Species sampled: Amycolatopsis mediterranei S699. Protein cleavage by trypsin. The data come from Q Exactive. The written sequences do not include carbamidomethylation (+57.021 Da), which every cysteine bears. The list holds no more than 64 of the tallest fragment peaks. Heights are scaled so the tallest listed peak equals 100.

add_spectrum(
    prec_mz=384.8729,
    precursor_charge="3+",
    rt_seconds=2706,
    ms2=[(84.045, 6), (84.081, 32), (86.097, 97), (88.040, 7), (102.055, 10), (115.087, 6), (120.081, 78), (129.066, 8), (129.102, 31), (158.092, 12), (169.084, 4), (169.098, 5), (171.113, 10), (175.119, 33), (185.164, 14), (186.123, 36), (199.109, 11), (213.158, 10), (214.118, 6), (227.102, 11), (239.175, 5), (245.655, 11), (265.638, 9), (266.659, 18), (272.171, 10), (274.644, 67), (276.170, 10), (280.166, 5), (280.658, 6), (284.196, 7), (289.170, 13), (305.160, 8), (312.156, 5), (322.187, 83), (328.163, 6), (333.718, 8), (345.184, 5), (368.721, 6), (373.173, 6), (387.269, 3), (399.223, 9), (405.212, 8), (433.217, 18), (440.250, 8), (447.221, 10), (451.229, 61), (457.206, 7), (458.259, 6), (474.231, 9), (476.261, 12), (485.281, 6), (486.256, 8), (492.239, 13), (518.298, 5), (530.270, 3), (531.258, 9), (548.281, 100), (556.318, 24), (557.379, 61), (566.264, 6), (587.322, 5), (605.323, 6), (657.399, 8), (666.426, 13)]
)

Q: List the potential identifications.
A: FKELSPEFR [99%]

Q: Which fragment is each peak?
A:
84.045,immonium E-H2O
84.081,immonium K-NH3
86.097,immonium L/I
102.055,immonium E
120.081,immonium F
158.092,y1-NH3
175.119,y1
199.109,int(PE-CO)
227.102,int(PE)
265.638,y4-H2O++
274.644,y4++
276.170,b2
305.160,y2-NH3
322.187,y2
405.212,b3
433.217,y3-H2O
451.229,y3
458.259,int(KELS)
518.298,b4
530.270,y4-H2O
531.258,y4-NH3
548.281,y4
587.322,b5-H2O
605.323,b5

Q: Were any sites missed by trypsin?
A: 1 missed, following K2.

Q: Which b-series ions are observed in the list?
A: b2, b3, b4 and b5.